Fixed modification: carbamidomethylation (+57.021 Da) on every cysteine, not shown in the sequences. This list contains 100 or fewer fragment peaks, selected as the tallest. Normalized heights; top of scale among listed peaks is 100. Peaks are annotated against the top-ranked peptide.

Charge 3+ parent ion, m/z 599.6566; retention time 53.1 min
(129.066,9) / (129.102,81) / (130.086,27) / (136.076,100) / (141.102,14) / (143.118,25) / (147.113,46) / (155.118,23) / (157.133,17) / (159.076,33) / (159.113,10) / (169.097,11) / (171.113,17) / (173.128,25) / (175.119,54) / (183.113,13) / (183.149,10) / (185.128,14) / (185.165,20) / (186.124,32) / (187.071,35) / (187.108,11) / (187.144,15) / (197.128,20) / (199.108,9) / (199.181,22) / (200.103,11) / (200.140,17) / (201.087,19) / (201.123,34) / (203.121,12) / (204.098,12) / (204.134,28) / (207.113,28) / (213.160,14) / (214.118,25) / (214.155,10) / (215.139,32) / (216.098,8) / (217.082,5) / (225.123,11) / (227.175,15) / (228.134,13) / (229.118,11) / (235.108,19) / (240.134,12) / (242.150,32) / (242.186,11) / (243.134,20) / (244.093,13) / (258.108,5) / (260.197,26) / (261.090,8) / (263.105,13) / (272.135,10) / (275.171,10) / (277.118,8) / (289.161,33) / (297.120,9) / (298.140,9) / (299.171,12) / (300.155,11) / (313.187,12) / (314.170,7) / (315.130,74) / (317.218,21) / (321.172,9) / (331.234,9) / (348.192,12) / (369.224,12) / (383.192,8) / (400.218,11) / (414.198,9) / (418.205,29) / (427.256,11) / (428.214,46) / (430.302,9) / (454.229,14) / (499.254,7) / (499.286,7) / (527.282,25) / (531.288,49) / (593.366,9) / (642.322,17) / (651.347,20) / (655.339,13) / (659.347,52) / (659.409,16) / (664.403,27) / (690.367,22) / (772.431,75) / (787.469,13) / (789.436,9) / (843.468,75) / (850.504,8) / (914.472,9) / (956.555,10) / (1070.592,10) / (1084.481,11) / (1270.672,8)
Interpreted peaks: 175.119 = y1; 289.161 = y2; 418.205 = y3; 531.288 = y4; 659.347 = y5; 772.431 = y6; 843.468 = y7; 956.555 = y8; 1070.592 = y9; 1270.672 = y11; 187.071 = b2; 315.130 = b3; 428.214 = b4; 527.282 = b5; 272.135 = y2-NH3; 642.322 = y5-NH3; 321.172 = y5-H2O^2+; 297.120 = b3-H2O; 159.076 = a2; 400.218 = a4; 499.286 = a5; 299.171 = internal NIA; 300.155 = internal VAE; 313.187 = internal AQL; 414.198 = internal VAEN
Plausible peptides:
1. DAQLVAENIALQLENR	0.99
PTMs: none; Precursor mass error: +2.9 ppm; Bonds covered: 13 of 15; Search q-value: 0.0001; Protein's organism: Roseburia intestinalis

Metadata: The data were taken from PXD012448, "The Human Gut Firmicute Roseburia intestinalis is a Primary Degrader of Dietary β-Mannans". The sample derives from Roseburia intestinalis L1-82. Recorded for this sample: strain: L1-82; genome: PRJNA30005; medium: YCFA with 0.5% glucose; time: mid-exponential phase. Protein cleavage by trypsin. How were the spectra acquired? On Q Exactive, using HCD.